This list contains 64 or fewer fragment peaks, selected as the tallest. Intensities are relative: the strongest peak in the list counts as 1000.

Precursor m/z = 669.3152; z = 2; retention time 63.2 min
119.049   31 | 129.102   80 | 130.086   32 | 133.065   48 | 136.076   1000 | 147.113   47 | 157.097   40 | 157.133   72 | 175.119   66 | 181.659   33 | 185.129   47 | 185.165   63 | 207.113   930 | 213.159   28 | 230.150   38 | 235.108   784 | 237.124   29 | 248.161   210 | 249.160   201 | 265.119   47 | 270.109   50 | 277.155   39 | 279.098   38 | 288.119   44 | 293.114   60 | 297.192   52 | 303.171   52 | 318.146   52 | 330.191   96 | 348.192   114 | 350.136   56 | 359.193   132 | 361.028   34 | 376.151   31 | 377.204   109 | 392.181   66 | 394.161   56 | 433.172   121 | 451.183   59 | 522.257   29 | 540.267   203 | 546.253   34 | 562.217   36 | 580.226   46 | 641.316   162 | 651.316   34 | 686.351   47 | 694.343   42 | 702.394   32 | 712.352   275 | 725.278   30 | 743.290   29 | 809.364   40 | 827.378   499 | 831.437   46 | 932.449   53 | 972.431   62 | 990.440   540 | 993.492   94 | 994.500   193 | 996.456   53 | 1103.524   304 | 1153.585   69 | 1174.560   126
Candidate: M[+15.9949]VAGLETLDC[+57.0215]GR - fairly confident, 90%
Formula: C53H92N16O20S2; Monoisotopic mass: 1336.6115 Da; Matched intensity: 2%; From protein: Trehalose import ATP-binding protein SugC (Rv2038c, O53482); Protein's organism: Mycobacterium tuberculosis
Assigned peaks: 175.119 is y1 | 318.146 is b3 | 546.253 is y10++ | 831.437 is b8

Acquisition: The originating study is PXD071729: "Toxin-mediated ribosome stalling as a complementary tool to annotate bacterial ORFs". The sample analysed here came from Mycobacterium tuberculosis H37Rv. Protein cleavage by trypsin. The mass spectrometer was Orbitrap Eclipse.